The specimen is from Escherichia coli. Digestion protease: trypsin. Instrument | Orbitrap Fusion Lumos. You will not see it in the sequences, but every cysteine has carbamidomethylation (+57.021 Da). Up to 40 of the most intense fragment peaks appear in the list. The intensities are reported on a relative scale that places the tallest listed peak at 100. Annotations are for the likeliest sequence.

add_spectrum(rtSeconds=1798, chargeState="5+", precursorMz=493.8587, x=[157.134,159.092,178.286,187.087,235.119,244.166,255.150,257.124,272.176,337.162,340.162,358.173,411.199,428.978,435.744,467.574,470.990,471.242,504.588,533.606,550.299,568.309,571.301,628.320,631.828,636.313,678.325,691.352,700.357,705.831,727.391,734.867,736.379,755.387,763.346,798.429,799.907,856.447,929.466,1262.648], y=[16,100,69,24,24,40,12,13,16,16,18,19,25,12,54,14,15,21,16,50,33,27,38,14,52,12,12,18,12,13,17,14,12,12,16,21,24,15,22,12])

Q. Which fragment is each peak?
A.
| m/z | ion |
|---|---|
| 159.092 | imm. W |
| 631.828 | y11++ |
| 533.606 | y14+++ |
| 244.166 | y2+ |
| 571.301 | y15+++ |
| 550.299 | b5-H2O+ |
| 568.309 | b5+ |
| 235.119 | internal HP |
| 799.907 | y14++ |
| 929.466 | y8+ |
| 798.429 | y7+ |
| 358.173 | b3+ |
| 340.162 | b3-H2O+ |
| 727.391 | y6+ |
| 337.162 | internal AQH |
| 856.447 | y15++ |
| 257.124 | b2+ |
| 736.379 | b6-H2O+ |
| 1262.648 | y11+ |
| 700.357 | y12++ |

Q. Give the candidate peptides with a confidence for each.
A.
1) QQTPLWLAQHPHVMAFHQAPK	0.99

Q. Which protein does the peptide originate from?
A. Ribosome rescue factor SmrB (smrB, Q8X5C4), residues 140 to 160.

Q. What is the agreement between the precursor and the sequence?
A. Theoretical m/z = 493.8590, thus error = -0.6 ppm.

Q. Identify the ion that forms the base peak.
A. You are looking at imm. W at m/z 159.092, which corresponds to the immonium ion of tryptophan.

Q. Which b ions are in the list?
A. b2, b3 and b5.